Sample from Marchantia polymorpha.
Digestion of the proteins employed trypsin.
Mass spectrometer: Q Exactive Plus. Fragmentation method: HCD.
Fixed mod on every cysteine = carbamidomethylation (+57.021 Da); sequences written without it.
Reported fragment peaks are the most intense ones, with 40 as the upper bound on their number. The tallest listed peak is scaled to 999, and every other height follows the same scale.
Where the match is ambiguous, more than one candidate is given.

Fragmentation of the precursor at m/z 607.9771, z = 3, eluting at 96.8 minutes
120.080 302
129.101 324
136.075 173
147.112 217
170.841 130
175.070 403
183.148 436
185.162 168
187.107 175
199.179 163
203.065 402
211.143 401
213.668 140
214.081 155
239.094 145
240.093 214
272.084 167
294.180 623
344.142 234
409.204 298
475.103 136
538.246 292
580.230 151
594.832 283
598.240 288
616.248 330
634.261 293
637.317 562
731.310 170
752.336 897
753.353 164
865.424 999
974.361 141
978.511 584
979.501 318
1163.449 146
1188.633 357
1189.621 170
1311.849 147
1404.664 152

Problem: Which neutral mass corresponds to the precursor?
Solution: Multiplying (m/z − 1.00728) by 3 gives a neutral mass of 1820.909 Da.

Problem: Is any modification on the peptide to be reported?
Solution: None.

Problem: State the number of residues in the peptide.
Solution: It has 17 residues.

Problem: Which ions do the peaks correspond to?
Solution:
- y7, 865.42
- y6, 752.34
- y2, 294.18
- y8, 978.51
- y5, 637.32
- int. LP-28, 183.15
- a2, 175.07
- b2, 203.07
- int. LP, 211.14
- y10, 1188.63
- b7-18, 616.25
- y1-18, 129.10
- immonium F, 120.08
- y3, 409.20
- b7, 634.26
- y4, 538.25
- y10(2+), 594.83
- int. DVE, 344.14
- y1, 147.11
- b8, 731.31
- b3-18, 272.08

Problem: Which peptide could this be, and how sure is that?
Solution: DSSGSSLPLLLDVEDFK
Estimated confidence: confident, 99%

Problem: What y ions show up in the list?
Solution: y1, y2, y3, y4, y5, y6, y7, y8 and y10.

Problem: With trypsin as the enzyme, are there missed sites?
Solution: None were missed.

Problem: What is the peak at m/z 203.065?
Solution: m/z 203.065 is identified as b2, representing the first 2 residues (DS), charge 1+.

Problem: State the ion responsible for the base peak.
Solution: m/z 865.424 is y7: the last 7 residues (LDVEDFK), charge 1+.